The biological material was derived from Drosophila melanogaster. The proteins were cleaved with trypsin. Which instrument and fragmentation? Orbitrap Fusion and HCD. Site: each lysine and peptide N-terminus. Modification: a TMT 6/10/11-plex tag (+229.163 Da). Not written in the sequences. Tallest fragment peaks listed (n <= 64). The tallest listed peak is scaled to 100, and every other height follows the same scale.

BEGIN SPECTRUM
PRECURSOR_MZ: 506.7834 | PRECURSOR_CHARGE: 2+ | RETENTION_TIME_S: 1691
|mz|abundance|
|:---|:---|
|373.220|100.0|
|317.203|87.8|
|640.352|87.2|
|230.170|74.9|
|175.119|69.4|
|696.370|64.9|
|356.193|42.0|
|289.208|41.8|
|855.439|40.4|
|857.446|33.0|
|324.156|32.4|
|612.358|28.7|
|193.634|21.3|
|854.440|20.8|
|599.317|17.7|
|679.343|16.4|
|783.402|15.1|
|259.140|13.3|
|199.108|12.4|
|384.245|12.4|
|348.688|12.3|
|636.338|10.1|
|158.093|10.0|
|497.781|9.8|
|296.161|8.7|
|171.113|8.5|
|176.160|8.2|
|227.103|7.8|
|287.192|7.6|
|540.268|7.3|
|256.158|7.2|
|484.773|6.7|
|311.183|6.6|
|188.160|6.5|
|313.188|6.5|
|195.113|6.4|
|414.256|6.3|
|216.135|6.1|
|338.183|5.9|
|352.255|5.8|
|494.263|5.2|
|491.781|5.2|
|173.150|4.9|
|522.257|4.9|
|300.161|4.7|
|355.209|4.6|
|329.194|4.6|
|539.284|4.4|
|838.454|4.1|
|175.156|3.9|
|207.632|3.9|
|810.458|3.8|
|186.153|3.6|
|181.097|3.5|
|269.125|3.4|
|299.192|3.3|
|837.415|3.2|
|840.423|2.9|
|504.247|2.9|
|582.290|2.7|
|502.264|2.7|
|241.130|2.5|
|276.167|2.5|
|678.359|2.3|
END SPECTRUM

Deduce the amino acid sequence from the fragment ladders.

The precursor ion (m/z 506.7834, charge 2+) has a neutral mass of 1011.552 Da.

y series, reading in from the C-terminus, initial value water plus a proton (19.018):
y1 175.119: +156.101 = R
y2 276.167: +101.048 = T
y3 373.220: +97.053 = P
y4 502.264: +129.044 = E
y5 599.317: +97.053 = P
y6 696.370: +97.053 = P
Interval from the last y ion to the full peptide (MH+): 316.19 = S with the terminal +229.16

Take a proton (1.007) as the start and read the b series from the N-terminus:
b1 317.203: +316.196 = S with the terminal +229.16
b2 414.256: +97.053 = P
b4 640.352: +226.096 = possibly E + P
b6 838.454: +198.102 = possibly P + T
Between the last b ion and the whole peptide (MH+ - H2O): 156.09 = R

For the matched peptide, SPPEPTR, the calculated mass is 1011.555 Da.

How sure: 99%
Peak assignments: 175.12: y1 | 276.17: y2 | 373.22: y3 | 502.26: y4 | 599.32: y5 | 300.16: y5^2+ | 696.37: y6 | 348.69: y6^2+ | 317.20: b1 | 414.26: b2 | 640.35: b4 | 838.45: b6 | 158.09: y1-17 | 259.14: y2-17 | 355.21: y3-18 | 356.19: y3-17 | 582.29: y5-17 | 678.36: y6-18 | 679.34: y6-17 | 289.21: a1 | 612.36: a4 | 810.46: a6 | 497.78: precursor-18^2+ | 171.11: internal-PT-28 | 181.10: internal-PT-18 | 195.11: internal-PP | 199.11: internal-PT | 227.10: internal-PE | 324.16: internal-PPE | 522.26: internal-PPEPT | 230.17: tag ion